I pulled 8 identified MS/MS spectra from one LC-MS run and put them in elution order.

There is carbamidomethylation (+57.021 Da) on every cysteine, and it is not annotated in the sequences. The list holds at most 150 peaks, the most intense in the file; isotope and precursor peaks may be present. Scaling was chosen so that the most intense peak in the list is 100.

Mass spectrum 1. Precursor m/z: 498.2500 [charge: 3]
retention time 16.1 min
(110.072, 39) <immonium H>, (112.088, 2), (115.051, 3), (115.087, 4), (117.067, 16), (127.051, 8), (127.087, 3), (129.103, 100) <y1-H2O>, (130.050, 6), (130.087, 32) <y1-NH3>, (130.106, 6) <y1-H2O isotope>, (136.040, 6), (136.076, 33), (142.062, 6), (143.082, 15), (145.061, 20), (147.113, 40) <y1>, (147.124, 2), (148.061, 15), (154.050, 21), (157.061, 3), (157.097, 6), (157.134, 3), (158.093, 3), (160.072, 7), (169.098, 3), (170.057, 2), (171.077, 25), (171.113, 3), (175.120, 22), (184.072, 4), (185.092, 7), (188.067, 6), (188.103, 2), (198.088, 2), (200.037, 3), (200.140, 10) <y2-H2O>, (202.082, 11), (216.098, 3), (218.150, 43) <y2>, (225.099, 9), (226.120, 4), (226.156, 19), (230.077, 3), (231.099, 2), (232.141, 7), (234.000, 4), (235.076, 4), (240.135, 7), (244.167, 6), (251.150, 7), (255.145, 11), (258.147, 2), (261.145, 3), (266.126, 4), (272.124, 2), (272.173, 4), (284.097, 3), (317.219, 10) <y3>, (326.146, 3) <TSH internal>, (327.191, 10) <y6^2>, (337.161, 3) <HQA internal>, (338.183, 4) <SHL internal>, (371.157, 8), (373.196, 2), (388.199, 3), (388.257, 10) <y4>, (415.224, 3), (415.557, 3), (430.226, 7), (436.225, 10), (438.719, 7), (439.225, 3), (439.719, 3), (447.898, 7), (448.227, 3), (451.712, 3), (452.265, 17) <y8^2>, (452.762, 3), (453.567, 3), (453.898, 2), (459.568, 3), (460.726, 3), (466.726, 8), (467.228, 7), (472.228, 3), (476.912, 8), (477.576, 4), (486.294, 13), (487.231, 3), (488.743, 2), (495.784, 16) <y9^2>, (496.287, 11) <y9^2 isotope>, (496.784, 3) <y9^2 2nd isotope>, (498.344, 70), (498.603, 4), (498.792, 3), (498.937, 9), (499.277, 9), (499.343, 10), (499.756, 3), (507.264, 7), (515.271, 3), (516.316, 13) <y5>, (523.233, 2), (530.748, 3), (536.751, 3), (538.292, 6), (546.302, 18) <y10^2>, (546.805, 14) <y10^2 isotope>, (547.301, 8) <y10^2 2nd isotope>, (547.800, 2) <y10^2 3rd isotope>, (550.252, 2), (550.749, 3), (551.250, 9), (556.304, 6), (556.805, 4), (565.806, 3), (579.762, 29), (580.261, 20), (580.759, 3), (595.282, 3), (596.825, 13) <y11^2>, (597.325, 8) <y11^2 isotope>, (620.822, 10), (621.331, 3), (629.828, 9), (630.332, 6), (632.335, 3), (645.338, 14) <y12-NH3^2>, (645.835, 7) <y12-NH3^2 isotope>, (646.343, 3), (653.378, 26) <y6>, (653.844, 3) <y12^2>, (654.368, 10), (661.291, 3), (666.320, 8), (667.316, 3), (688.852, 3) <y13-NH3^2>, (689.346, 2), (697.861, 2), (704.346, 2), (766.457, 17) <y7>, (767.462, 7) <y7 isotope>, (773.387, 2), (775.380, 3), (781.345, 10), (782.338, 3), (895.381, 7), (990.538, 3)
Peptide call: [+42.0106]-GSNTTSHLHQAVAK (confidence 90%)
Elemental formula: C62H101N21O22; Matched intensity: 38%; Neutral mass: 1491.728 Da

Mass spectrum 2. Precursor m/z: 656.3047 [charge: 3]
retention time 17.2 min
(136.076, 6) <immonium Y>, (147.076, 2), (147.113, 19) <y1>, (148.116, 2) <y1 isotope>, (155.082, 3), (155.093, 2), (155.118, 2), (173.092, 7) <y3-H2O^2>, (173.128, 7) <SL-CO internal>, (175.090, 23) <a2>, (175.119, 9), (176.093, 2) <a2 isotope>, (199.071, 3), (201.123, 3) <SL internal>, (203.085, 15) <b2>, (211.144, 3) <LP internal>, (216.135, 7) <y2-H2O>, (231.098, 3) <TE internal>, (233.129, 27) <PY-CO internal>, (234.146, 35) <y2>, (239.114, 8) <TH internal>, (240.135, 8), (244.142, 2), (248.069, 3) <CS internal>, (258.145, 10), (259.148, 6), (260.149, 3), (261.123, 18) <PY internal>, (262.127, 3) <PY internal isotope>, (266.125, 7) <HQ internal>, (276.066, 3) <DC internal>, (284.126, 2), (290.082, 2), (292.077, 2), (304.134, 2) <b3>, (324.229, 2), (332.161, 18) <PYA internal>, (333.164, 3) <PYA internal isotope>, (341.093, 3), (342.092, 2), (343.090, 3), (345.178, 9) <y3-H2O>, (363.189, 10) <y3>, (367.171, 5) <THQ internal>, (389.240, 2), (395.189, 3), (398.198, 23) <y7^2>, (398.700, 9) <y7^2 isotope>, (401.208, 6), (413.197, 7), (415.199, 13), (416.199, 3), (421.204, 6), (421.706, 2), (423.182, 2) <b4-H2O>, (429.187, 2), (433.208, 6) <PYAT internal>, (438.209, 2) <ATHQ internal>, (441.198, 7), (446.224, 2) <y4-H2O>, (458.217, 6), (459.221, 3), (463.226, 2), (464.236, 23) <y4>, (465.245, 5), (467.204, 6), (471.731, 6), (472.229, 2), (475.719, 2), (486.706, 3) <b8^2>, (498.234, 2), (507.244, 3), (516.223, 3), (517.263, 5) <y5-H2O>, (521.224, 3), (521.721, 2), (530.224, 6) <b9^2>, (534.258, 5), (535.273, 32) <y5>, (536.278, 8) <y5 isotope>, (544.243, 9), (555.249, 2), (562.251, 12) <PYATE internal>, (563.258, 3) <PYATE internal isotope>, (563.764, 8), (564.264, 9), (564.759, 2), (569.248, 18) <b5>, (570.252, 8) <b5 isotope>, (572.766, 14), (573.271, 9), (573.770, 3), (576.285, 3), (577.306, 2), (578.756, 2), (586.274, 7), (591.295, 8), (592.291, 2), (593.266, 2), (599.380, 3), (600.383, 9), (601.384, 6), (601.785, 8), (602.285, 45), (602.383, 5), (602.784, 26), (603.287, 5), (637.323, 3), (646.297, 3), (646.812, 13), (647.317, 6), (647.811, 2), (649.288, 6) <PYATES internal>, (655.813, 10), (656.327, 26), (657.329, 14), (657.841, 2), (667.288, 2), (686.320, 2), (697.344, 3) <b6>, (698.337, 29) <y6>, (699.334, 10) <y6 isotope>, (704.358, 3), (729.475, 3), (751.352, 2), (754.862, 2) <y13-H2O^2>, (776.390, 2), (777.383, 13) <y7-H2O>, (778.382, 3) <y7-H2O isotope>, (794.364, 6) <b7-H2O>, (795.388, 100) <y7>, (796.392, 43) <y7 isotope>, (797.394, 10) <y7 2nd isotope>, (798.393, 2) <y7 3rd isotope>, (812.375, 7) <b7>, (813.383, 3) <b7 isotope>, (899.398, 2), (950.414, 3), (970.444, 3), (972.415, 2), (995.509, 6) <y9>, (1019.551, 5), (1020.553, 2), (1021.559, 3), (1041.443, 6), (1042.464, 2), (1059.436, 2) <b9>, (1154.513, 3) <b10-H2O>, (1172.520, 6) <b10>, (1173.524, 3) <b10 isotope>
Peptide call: MATHQKDCSLPYATESK (confidence 99%)
Elemental formula: C82H131N23O29S2; Matched intensity: 58%; Neutral mass: 1965.892 Da

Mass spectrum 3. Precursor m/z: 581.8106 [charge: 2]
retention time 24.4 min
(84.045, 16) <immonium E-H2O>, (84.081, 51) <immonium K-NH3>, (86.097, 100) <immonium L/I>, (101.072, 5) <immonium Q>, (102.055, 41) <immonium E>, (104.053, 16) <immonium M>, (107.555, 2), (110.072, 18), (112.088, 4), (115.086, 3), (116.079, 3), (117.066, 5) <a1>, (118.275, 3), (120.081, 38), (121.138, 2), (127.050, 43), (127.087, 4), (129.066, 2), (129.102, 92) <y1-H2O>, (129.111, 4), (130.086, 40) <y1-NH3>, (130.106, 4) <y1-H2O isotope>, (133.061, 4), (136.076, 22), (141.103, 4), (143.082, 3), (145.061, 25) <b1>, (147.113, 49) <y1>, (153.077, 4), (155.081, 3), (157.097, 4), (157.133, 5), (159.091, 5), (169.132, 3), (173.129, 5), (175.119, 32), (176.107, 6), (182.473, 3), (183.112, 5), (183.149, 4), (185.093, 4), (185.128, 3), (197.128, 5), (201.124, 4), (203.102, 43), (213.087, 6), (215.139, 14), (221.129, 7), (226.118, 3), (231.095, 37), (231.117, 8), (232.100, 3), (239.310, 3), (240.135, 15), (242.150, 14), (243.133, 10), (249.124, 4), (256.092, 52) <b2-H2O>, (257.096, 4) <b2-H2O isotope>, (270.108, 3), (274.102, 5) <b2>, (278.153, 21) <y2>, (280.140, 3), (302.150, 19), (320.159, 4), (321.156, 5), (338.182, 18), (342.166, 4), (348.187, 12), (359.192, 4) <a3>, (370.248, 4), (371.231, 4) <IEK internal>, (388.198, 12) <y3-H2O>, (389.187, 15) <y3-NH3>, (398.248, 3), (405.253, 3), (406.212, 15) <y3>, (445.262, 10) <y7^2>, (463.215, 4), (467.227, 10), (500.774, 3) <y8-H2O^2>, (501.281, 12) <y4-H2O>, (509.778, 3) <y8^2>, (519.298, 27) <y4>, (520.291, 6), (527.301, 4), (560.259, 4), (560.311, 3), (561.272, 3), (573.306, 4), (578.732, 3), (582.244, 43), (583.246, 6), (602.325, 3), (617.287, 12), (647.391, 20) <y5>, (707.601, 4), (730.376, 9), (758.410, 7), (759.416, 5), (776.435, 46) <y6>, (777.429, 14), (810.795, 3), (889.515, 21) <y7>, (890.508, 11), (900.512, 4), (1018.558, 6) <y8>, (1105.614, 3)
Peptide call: [+43.0058]-TEIEKLQMK (confidence 99%)
Elemental formula: C49H87N13O17S; Matched intensity: 52%; Neutral mass: 1161.607 Da

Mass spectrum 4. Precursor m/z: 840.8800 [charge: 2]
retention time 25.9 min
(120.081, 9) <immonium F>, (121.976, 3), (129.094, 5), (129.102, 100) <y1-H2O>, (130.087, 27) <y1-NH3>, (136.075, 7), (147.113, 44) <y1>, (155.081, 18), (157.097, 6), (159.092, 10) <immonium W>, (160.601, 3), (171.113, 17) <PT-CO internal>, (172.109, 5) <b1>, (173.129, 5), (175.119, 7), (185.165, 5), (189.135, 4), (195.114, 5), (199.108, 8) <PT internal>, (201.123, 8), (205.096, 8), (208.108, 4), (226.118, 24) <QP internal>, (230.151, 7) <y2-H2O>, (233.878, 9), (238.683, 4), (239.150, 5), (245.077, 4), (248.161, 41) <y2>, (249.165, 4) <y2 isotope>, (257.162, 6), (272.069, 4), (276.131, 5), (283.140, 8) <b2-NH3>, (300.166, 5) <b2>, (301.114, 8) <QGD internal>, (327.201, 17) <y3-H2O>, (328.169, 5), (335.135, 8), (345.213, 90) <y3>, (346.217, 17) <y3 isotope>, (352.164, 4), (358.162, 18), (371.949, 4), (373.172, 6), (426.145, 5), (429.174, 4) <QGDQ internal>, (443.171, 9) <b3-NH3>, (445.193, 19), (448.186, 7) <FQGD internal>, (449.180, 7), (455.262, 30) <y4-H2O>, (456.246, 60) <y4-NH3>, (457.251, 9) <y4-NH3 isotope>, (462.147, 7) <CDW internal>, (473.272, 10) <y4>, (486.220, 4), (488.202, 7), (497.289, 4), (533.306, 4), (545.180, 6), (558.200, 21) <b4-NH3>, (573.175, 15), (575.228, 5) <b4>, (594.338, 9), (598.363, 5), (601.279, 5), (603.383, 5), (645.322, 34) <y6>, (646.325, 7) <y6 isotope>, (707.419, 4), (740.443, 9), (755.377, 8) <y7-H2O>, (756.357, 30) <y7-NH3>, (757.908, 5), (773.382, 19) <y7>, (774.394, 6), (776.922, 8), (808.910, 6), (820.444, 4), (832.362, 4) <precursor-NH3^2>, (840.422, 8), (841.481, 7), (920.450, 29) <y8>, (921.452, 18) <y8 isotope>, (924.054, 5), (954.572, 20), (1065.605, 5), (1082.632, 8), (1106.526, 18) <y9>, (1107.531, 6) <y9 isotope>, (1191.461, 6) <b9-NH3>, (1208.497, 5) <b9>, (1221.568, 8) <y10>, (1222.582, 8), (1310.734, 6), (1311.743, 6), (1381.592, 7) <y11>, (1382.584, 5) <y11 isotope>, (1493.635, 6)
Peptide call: [+43.0058]-KQCDWFQGDQPTK (confidence 90%)
Elemental formula: C72H105N21O24S; Matched intensity: 68%; Neutral mass: 1679.745 Da

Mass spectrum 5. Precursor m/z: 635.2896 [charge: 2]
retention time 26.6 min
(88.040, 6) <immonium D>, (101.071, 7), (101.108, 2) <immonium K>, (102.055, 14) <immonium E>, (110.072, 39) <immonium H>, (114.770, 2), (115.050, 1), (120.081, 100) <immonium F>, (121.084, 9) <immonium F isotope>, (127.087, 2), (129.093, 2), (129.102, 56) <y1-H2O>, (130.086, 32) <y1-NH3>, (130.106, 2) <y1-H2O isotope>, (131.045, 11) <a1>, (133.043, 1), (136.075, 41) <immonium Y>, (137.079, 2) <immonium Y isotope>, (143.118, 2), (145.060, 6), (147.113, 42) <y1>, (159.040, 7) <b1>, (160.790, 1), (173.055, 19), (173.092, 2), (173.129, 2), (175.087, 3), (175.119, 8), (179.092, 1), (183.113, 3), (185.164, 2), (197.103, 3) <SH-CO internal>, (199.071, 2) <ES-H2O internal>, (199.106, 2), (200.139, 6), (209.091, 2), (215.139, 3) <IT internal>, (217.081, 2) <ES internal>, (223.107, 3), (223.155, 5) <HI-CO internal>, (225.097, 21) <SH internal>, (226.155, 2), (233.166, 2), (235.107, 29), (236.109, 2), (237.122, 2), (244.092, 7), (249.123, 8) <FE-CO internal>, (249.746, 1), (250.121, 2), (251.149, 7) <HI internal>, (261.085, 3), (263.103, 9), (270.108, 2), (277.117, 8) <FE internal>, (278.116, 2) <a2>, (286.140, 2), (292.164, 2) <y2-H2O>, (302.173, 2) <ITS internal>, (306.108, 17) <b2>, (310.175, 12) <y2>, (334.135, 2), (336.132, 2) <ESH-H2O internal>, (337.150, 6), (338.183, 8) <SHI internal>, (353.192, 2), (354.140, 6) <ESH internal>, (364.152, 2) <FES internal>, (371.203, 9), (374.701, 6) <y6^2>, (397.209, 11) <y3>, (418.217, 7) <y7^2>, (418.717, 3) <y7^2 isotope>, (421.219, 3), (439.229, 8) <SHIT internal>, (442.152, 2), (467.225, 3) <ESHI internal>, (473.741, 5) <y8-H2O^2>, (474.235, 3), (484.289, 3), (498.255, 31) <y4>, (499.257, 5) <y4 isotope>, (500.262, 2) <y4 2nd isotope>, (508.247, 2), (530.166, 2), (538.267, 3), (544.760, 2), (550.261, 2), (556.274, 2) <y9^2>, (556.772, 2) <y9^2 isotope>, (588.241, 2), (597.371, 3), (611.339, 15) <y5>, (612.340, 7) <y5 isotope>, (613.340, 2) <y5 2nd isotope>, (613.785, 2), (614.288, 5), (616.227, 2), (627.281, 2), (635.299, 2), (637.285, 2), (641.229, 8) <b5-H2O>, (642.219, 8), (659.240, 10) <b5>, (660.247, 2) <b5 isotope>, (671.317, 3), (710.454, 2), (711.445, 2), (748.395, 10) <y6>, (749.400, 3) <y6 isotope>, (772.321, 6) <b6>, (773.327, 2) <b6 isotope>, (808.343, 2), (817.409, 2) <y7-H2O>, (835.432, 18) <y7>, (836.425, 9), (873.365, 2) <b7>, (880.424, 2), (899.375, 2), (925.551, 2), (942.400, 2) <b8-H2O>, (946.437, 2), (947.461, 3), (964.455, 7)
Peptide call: [+43.0058]-DFESHITSYK (confidence 99%)
Elemental formula: C56H80N14O20; Matched intensity: 73%; Neutral mass: 1268.565 Da

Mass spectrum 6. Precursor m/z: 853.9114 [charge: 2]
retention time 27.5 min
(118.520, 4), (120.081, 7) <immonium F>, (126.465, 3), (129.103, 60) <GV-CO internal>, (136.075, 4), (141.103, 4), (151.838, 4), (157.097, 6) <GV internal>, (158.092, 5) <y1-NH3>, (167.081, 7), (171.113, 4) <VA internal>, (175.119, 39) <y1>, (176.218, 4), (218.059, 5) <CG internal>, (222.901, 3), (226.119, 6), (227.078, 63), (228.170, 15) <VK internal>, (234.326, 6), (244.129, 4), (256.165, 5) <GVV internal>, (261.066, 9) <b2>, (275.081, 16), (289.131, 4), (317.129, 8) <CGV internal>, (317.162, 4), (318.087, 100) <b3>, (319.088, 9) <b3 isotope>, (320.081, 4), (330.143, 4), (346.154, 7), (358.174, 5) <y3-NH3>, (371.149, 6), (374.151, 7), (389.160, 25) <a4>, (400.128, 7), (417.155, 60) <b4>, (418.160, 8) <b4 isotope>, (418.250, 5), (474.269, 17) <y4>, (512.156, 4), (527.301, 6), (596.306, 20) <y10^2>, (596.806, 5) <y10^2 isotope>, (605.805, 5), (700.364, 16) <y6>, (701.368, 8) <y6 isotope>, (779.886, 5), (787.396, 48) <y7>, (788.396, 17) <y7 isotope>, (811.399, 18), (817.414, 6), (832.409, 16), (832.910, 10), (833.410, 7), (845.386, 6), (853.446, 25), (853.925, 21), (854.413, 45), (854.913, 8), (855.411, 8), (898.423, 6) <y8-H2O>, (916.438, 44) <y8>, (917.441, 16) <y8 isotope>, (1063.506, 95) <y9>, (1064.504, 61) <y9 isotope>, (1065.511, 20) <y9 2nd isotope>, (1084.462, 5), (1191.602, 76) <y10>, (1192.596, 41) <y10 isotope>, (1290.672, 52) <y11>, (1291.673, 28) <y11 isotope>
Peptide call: [+43.0058]-GCGVVKFESPEVAER (confidence 99%)
Elemental formula: C72H115N21O25S; Matched intensity: 72%; Neutral mass: 1705.808 Da

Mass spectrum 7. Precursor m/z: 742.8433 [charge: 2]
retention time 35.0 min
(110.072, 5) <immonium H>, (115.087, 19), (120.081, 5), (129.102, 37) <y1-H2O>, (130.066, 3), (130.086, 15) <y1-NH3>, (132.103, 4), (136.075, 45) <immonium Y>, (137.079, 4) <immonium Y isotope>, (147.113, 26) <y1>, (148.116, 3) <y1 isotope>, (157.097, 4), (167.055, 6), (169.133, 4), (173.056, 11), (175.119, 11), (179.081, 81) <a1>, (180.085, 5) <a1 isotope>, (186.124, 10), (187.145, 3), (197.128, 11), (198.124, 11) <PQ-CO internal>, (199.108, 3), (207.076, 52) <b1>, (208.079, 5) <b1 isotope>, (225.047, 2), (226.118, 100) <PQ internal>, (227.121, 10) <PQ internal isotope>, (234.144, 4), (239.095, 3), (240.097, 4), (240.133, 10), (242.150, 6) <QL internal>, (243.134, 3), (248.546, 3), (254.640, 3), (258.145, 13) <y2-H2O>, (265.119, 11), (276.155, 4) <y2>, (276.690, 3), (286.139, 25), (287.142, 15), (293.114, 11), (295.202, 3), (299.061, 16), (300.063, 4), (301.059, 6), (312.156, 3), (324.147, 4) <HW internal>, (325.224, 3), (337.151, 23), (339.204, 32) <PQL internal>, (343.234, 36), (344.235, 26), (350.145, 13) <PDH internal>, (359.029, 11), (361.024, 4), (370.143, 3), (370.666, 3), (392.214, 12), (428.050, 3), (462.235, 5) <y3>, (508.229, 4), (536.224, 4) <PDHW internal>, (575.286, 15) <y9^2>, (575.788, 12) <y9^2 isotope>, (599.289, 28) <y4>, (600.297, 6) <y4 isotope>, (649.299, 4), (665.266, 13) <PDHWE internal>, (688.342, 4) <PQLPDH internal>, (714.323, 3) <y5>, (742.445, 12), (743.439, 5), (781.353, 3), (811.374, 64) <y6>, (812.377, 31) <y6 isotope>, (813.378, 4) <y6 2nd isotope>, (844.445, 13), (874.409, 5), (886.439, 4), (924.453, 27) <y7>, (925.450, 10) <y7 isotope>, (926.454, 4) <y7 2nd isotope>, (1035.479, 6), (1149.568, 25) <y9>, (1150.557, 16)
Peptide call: [+43.0058]-YEPQLPDHWEK (confidence 99%)
Elemental formula: C68H93N17O21; Matched intensity: 63%; Neutral mass: 1483.672 Da

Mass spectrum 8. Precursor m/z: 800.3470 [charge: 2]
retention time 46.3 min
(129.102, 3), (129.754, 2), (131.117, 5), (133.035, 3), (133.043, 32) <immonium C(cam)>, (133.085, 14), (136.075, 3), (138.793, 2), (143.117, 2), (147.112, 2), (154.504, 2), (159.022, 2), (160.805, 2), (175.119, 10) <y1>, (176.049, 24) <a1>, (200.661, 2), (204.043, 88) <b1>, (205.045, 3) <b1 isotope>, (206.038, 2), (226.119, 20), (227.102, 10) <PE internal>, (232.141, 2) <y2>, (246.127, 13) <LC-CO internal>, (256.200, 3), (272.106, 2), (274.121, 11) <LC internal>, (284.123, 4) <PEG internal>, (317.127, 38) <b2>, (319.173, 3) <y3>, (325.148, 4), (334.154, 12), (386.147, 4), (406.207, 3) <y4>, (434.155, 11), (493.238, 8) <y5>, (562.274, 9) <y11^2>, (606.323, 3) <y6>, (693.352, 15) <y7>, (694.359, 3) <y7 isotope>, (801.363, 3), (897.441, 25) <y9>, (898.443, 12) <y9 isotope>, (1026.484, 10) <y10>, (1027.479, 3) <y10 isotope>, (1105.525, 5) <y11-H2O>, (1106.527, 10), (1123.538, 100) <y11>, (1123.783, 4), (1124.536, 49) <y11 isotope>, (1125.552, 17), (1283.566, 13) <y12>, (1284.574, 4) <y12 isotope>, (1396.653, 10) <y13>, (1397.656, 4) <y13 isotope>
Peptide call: [+43.0058]-CLCPEGFSLSSSGR (confidence 99%)
Elemental formula: C64H102N20O24S2; Matched intensity: 79%; Neutral mass: 1598.679 Da

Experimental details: The sample originates from Homo sapiens. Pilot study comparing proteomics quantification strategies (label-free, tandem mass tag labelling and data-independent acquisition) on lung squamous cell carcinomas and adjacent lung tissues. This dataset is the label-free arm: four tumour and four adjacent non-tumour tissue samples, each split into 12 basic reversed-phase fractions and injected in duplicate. Sample conditions: material: lung tissue; clinical group: lung squamous cell carcinoma tumor; method: label-free LC-MS/MS, Q Exactive, basic reversed-phase fractionation; fraction: bRPLC fraction 07. Protein cleavage by trypsin. Fragmentation method: HCD.